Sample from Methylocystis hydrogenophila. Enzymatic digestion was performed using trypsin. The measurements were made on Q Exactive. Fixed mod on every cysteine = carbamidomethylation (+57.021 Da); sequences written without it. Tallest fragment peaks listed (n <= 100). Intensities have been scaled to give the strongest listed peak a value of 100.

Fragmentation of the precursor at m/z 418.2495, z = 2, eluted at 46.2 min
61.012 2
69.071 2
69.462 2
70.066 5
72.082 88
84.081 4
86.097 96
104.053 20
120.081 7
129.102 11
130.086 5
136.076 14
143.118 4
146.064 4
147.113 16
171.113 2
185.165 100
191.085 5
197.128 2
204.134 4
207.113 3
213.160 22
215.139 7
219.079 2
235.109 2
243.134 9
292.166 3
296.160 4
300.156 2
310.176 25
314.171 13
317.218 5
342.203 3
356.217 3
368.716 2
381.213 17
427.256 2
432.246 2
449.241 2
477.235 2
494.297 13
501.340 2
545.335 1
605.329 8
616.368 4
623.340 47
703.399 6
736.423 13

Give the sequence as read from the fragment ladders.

The precursor ion (m/z 418.2495, charge 2+) has a neutral mass of 834.484 Da.

y ladder as read from the C-terminus, with water plus a proton (19.018) as the base:
y1 147.113: +128.095 = K
y2 310.176: +163.063 = Y
y3 381.213: +71.037 = A
y4 494.297: +113.084 = L/I
y5 623.340: +129.043 = E
y6 736.423: +113.083 = L/I
Step from the final y ion to the whole peptide (MH+): 99.07 = V

b-ion series, N-terminus onward, starting at 1.007 (a proton):
b2 213.160: +212.153 = a gap, perhaps L/I + V
b3 342.203: +129.043 = E

So the match is VIEIAYK, and its mass works out to 834.485 Da. The mass differences alone cannot distinguish L from I.

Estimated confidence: high, 99%
Peaks accounted for: 185.165 (a2), 86.097 (imm(L/I)), 72.082 (imm(V)), 623.340 (y5), 310.176 (y2), 213.160 (b2), 381.213 (y3), 147.113 (y1), 136.076 (imm(Y)), 494.297 (y4), 314.171 (internal EIA), 736.423 (y6), 129.102 (y1-H2O), 243.134 (internal IE), 605.329 (y5-H2O), 215.139 (internal IE-CO), 130.086 (y1-NH3), 296.160 (internal EIA-H2O), 84.081 (imm(K-NH3)), 292.166 (y2-H2O), 342.203 (b3), 207.113 (internal AY-CO), 356.217 (internal IEI), 427.256 (internal IEIA), 477.235 (internal EIAY), 368.716 (y6^2), 235.109 (internal AY)